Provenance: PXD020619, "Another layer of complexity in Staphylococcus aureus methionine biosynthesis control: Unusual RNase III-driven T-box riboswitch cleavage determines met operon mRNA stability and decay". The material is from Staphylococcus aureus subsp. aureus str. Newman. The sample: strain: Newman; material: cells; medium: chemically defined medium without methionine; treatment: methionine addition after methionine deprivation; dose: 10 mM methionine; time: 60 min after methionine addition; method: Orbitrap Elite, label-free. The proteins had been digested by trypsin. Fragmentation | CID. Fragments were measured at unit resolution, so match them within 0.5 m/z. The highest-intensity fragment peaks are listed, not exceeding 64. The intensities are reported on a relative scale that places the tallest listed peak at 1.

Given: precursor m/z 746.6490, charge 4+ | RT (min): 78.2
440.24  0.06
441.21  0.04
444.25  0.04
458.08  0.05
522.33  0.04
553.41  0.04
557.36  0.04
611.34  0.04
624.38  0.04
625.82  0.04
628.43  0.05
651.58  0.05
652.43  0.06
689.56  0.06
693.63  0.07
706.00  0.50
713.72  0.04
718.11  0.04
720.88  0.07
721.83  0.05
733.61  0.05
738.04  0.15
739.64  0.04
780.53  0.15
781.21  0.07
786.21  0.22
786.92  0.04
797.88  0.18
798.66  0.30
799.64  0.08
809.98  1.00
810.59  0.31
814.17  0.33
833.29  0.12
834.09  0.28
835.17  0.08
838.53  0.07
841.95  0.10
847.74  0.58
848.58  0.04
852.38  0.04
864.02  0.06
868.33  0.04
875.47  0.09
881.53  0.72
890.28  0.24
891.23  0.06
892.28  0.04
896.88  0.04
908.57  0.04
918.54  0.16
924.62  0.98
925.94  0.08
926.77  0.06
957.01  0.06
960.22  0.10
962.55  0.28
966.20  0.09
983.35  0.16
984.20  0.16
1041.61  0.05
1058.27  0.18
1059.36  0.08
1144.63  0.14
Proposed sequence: VNETLAQIPEEEHKDTVLVVSAHSLPK (very strong)
Calculated monoisotopic mass: 2982.5662 Da | Error: +0.2 ppm | Backbone bonds with an ion: 8 of 26 | Source protein: Coproporphyrin III ferrochelatase (cpfC, P64124) | Protein's organism: Staphylococcus aureus | Measured neutral mass: 2982.567 Da | Stretches of unproven order: T4-L5, Q7-I8, P9-V19, V20-S21, A22-K27
Assignments: 652.43 = y6; 838.53 = y8; 1058.27 = y19(2+); 706.00 = y19(3+); 786.21 = y21(3+); 881.53 = y24(3+); 924.62 = y25(3+); 962.55 = y26(3+); 557.36 = b5; 628.43 = b6; 611.34 = b6-NH3; 809.98 = b14(2+) or y22(3+); 847.74 = y23(3+) or b23(3+)